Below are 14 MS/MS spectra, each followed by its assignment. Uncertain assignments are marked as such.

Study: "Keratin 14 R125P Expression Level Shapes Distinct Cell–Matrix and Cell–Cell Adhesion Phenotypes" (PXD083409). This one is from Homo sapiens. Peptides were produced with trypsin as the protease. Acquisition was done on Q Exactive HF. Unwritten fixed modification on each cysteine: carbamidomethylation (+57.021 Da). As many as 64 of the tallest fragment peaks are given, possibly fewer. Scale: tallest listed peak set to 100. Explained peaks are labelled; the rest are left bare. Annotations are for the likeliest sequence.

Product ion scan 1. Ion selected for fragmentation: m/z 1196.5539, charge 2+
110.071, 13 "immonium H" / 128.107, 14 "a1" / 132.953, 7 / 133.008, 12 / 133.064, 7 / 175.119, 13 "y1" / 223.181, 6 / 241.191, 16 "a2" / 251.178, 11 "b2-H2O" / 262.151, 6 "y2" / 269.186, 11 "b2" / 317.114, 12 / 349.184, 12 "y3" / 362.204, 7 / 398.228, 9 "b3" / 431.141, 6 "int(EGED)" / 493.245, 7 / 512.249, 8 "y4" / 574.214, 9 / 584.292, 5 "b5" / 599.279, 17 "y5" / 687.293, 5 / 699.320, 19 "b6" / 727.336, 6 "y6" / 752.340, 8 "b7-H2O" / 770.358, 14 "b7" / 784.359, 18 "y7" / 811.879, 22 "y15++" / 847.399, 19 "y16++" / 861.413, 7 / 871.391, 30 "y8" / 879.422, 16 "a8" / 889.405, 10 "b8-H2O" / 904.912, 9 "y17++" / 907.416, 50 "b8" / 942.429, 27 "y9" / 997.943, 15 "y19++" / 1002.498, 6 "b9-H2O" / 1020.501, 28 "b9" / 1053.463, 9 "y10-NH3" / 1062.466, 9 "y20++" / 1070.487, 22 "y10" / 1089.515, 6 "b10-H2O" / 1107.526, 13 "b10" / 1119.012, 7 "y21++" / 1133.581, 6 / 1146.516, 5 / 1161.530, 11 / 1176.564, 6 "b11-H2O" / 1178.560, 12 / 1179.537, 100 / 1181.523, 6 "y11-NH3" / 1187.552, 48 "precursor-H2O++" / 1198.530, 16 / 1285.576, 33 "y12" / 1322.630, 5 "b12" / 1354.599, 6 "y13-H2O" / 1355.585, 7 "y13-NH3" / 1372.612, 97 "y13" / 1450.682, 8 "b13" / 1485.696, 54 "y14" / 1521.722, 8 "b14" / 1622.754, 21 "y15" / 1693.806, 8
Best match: (ac)-LLEGEDAHLSSQQASGQSYSSR
Confidence: fairly confident
Other candidates: nothing close
Observed mass: 2391.093 Da

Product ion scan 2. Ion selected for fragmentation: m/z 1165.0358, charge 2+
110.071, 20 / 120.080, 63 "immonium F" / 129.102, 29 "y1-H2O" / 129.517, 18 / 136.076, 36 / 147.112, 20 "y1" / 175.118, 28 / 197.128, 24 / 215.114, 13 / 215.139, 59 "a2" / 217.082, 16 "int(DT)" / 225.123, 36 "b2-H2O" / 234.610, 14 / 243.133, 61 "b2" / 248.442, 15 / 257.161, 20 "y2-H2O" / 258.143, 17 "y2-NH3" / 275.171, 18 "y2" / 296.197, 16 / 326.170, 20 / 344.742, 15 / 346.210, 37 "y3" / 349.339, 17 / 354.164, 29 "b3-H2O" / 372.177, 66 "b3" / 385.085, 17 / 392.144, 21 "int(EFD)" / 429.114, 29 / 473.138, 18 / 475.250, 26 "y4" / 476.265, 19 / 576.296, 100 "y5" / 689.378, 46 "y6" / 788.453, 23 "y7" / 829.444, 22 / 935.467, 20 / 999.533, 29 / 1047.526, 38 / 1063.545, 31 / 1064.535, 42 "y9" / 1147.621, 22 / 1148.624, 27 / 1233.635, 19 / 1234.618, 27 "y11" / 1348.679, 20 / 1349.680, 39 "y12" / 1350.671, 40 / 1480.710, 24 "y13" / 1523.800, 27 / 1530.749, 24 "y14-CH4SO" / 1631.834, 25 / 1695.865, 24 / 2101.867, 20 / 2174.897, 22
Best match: ELEFDTNMDAVQ(deam)M(ox)VITEAQK
Confidence: leaning
Other candidates: ELEFDTN(deam)MDAVQM(ox)VITEAQK [doubtful]
Localization is not certain.
Observed mass: 2328.057 Da

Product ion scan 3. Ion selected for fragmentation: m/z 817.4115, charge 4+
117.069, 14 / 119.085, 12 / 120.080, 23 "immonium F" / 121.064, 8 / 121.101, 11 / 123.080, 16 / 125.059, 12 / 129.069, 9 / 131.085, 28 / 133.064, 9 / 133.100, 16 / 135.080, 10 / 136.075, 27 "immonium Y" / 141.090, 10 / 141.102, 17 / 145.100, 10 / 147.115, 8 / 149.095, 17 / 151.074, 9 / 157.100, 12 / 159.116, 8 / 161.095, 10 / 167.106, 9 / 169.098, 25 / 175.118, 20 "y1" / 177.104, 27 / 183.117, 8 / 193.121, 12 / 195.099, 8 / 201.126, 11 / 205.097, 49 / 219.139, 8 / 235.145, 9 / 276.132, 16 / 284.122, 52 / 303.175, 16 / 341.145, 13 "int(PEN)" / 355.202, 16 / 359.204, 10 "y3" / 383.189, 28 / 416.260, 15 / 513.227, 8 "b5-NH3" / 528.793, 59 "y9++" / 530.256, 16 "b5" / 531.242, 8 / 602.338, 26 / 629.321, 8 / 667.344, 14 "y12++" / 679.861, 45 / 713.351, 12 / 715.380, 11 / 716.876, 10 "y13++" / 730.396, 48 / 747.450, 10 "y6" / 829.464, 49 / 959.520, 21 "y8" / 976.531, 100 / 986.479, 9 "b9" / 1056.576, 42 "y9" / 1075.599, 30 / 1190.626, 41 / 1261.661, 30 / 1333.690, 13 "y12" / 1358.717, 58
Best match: NSNTLLN(deam)LDPENVVFYVGGYPPDFKLPSR
Confidence: doubtful
Other candidates: NSN(deam)TLLNLDPENVVFYVGGYPPDFKLPSR [doubtful]; N(deam)SNTLLNLDPENVVFYVGGYPPDFKLPSR [doubtful]
Localization is not certain.
Observed mass: 3265.617 Da

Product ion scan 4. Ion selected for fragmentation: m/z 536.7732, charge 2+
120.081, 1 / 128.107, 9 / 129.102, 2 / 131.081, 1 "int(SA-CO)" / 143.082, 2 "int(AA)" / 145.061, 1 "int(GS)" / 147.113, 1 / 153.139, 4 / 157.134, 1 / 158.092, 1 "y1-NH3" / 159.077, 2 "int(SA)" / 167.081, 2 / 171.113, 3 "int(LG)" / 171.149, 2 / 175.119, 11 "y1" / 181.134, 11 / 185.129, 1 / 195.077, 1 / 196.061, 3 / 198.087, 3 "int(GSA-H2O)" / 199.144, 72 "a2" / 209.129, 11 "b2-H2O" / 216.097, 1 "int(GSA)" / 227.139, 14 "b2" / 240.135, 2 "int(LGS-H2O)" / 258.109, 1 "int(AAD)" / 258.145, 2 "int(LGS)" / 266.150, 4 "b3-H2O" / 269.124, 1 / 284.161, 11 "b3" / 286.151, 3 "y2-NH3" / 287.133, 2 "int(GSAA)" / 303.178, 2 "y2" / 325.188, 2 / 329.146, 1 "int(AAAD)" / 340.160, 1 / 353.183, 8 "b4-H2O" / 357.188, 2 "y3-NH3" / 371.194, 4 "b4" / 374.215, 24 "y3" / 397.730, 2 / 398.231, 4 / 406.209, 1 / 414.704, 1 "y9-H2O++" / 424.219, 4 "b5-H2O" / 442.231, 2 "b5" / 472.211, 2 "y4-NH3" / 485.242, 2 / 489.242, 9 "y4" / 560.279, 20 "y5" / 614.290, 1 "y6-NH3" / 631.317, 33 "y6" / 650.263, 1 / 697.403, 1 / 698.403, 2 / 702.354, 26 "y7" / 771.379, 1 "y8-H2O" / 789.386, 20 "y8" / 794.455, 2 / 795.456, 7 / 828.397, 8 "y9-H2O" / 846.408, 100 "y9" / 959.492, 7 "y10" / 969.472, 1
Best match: (ac)-ALGSAAADAQR
Confidence: fairly confident
Other candidates: nothing close
Observed mass: 1071.532 Da

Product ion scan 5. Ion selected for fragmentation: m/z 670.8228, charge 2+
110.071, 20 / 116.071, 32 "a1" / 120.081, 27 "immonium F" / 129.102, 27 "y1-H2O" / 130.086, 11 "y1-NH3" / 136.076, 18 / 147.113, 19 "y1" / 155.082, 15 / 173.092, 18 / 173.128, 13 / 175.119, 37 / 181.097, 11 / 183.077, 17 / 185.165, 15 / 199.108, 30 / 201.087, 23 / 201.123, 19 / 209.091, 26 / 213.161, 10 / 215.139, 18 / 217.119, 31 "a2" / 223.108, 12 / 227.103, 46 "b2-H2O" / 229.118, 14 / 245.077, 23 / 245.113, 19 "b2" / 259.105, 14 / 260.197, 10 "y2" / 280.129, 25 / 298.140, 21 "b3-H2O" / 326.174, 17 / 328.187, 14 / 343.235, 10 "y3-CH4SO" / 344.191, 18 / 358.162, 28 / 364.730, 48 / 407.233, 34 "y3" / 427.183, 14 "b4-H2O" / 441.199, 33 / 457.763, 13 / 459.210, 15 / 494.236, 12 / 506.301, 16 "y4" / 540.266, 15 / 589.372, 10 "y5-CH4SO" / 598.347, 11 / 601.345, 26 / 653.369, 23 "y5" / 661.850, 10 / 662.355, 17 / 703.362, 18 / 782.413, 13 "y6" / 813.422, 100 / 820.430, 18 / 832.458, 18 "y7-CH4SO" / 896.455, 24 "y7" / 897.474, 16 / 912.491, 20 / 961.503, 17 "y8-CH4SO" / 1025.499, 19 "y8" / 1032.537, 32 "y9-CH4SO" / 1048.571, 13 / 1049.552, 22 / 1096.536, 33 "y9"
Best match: (ac)-TTAENEFVM(ox)LK
Confidence: leaning
Other candidates: nothing close
Observed mass: 1339.631 Da

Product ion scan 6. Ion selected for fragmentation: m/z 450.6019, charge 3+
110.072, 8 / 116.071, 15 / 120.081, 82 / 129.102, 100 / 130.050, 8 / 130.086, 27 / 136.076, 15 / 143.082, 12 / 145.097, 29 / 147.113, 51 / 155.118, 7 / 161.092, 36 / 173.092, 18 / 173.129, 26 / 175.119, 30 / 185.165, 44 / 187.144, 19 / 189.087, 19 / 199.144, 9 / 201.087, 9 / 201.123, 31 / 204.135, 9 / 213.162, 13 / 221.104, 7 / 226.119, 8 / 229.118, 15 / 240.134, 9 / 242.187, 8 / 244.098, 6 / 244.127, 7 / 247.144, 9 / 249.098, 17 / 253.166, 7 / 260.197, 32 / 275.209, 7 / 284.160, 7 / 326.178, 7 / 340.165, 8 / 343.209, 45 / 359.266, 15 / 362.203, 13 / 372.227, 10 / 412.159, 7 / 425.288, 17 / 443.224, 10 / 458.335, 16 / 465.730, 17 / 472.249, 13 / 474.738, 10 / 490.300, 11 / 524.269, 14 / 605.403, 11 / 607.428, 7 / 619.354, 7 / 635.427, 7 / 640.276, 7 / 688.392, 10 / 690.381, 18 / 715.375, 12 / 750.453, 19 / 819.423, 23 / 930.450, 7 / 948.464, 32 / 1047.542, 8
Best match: no confident match
Observed mass: 1348.784 Da

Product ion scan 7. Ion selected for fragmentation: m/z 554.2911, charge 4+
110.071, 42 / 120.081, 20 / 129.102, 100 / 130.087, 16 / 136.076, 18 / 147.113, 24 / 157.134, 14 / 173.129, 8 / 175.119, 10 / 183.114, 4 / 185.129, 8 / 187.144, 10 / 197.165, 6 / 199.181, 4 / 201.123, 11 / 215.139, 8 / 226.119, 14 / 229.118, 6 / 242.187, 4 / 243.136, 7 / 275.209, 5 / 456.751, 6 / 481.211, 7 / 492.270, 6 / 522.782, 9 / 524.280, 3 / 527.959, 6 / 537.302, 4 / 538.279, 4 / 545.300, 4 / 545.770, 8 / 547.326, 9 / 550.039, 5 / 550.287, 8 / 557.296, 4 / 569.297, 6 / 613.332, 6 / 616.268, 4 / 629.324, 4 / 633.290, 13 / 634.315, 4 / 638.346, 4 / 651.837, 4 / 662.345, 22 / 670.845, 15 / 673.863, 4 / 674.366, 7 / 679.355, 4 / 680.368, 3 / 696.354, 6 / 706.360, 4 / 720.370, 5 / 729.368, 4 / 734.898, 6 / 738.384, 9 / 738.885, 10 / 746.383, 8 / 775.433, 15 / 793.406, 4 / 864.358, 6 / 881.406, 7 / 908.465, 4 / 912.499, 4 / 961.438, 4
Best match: unassigned
Observed mass: 2213.135 Da

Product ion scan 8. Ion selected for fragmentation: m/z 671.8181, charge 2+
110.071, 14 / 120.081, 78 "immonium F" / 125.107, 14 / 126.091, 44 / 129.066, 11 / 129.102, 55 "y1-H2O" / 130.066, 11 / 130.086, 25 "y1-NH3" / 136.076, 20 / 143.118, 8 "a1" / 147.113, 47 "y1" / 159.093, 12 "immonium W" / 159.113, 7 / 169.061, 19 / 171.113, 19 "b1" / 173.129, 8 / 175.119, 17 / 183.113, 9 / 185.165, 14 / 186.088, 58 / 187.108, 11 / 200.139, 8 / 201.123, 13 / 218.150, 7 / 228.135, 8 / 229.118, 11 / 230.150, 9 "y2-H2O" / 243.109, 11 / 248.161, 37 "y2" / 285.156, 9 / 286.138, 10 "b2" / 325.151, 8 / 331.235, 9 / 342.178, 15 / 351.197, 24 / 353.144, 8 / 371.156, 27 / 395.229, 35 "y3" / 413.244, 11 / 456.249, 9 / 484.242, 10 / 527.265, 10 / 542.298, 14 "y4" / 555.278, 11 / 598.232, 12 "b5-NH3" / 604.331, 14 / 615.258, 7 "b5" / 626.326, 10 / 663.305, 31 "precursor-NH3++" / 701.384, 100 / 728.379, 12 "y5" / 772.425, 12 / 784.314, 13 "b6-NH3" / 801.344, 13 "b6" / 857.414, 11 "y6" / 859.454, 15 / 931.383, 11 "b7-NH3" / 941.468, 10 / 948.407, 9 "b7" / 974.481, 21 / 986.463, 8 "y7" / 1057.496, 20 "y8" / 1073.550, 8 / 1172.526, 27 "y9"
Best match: (ac)-KDAEEWFFTK
Confidence: fairly confident
Other candidates: nothing close
Observed mass: 1341.622 Da

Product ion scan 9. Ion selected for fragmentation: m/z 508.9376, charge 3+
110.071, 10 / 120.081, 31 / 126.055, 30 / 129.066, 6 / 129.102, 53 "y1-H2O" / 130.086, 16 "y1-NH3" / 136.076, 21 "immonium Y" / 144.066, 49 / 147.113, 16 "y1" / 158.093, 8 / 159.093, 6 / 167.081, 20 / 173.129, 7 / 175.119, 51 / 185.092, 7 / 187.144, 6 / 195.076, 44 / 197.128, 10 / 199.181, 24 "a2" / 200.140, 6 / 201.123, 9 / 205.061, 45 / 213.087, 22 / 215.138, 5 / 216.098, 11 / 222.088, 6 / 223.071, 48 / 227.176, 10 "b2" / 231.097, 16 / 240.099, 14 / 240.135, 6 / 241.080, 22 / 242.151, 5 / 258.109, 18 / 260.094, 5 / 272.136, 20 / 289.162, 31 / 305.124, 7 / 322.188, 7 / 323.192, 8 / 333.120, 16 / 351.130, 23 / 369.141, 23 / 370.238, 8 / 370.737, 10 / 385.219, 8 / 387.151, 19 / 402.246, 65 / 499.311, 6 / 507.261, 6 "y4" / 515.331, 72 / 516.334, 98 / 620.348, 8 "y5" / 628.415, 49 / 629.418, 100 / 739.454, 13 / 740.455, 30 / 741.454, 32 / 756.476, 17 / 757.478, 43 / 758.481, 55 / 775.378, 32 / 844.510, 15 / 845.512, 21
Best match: LLKEYQ(deam)ELM(ox)NVK
Confidence: tentative
Other candidates: M(ox)YEKIDLTLLNR [doubtful]
More than one peptide fits the precursor and some of the fragments.
Observed mass: 1523.791 Da

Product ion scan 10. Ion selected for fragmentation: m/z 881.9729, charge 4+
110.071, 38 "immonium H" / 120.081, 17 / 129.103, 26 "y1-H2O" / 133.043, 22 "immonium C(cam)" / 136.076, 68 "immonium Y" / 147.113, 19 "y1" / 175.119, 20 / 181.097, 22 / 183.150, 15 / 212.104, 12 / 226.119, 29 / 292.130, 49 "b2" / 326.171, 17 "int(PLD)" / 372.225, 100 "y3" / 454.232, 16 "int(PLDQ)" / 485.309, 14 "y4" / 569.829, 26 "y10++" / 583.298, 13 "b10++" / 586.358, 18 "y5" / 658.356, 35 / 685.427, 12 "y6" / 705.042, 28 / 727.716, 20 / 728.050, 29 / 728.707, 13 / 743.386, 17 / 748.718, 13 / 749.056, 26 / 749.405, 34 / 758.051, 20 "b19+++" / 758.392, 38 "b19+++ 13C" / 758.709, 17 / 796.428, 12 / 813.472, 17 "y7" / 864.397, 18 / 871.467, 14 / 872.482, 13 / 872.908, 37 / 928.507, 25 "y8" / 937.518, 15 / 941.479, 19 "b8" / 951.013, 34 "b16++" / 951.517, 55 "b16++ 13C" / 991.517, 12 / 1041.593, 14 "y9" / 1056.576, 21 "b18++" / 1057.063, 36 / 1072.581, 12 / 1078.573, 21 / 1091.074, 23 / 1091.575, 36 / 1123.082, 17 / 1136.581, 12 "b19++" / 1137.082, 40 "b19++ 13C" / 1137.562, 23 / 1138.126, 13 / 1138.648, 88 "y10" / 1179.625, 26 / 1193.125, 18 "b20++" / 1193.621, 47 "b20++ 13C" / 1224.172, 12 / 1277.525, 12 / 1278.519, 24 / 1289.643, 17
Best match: YQIHTGLQHSIIRPQQPNCLPLDQVTLPQK selected as M+2
Confidence: confident
Other candidates: nothing close
Observed mass: 3523.862 Da (M+2 peak)

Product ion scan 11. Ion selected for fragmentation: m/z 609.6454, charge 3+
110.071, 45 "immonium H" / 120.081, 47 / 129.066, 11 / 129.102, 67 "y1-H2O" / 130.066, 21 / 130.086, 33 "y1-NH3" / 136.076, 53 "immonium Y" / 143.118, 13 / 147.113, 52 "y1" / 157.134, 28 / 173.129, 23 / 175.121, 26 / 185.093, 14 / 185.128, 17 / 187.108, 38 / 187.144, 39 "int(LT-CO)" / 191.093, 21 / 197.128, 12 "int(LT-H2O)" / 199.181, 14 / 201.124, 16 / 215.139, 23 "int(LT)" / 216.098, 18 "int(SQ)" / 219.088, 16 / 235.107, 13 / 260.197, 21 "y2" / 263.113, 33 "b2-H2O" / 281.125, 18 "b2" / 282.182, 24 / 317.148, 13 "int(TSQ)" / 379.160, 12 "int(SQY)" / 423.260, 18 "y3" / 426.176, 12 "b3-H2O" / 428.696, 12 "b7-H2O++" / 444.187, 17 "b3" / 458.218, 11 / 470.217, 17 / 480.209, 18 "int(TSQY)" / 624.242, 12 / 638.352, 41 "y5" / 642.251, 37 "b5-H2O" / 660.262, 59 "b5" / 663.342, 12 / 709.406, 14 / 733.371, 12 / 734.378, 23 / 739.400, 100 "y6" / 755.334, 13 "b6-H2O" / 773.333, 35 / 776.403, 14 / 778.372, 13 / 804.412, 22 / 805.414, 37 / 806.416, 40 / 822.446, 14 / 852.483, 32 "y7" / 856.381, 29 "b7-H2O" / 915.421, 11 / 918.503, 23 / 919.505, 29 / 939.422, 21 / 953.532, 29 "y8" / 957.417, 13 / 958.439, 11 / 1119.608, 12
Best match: (ac)-THYSELTTLTSQYIK
Confidence: fairly confident
Other candidates: nothing close
Observed mass: 1825.914 Da

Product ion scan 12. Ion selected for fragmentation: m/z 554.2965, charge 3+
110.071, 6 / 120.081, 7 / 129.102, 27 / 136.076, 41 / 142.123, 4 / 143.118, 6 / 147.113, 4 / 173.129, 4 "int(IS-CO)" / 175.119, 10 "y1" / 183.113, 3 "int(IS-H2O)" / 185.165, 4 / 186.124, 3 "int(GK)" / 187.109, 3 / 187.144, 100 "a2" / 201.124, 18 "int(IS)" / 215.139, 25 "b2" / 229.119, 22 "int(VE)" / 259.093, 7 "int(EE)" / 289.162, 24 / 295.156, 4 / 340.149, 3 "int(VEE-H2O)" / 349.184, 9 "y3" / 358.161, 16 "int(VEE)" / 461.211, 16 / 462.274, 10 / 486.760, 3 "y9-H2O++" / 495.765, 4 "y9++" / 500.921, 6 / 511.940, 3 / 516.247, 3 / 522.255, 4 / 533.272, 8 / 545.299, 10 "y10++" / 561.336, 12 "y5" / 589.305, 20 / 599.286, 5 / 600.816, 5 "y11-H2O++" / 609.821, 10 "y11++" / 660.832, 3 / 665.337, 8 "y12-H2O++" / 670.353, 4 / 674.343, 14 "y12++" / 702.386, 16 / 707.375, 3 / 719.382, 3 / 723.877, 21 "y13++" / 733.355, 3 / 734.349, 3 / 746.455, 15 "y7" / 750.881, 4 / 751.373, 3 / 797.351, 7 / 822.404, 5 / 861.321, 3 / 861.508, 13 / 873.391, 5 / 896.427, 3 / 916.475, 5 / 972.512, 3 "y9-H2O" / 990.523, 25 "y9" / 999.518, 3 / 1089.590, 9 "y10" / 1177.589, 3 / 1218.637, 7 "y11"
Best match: TIVEEVQ(deam)DGKVISSR
Confidence: confident
Other candidates: nothing close
Observed mass: 1659.868 Da

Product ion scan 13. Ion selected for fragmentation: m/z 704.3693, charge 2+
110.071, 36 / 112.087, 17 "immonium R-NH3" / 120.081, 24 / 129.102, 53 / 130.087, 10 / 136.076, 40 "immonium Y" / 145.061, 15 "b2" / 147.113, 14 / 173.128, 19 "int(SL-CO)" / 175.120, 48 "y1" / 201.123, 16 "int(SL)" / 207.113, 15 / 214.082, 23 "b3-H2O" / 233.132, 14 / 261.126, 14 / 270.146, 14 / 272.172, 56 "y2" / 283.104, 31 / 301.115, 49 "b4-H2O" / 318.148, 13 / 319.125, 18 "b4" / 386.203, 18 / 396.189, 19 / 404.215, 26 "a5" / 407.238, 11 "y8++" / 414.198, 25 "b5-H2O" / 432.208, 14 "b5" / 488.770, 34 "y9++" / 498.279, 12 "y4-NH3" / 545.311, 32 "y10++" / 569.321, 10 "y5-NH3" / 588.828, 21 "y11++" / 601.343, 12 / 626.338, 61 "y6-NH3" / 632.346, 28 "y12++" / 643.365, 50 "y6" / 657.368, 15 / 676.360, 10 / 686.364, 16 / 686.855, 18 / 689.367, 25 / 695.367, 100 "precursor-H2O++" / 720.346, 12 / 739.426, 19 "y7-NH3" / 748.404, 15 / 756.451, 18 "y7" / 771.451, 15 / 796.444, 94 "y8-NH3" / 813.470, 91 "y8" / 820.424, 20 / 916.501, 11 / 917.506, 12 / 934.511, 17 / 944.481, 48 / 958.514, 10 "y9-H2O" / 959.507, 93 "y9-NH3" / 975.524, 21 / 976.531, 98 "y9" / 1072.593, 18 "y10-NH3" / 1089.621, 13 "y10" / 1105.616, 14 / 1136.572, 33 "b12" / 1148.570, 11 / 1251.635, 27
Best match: GSSSLYGLGASRPR
Confidence: confident
Other candidates: nothing close
Observed mass: 1406.724 Da | Termini: one end was not made by the enzyme

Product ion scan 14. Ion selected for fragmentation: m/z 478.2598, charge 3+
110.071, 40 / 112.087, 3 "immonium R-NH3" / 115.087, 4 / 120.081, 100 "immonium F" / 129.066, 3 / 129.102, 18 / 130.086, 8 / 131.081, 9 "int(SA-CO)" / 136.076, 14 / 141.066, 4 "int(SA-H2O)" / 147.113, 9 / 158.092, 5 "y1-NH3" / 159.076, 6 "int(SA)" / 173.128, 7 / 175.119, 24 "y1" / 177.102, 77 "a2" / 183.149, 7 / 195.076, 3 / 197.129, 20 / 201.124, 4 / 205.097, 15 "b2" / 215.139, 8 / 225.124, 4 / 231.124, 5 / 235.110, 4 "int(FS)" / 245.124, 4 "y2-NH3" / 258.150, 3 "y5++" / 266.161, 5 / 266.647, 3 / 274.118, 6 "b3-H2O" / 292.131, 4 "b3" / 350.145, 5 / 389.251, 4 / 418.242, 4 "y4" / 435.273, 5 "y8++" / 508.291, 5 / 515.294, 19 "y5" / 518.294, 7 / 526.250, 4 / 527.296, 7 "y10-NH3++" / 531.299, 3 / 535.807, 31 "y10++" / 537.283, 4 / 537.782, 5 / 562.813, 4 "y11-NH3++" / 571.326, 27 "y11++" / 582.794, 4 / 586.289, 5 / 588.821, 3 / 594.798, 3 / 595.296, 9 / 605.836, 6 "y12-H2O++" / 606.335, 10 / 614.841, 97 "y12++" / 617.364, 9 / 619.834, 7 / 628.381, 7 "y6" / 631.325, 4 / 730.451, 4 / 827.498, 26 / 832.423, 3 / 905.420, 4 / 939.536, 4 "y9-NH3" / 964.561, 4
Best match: GFSANSAR(me)LPGVSR
Confidence: fairly confident
Other candidates: nothing close
Observed mass: 1431.758 Da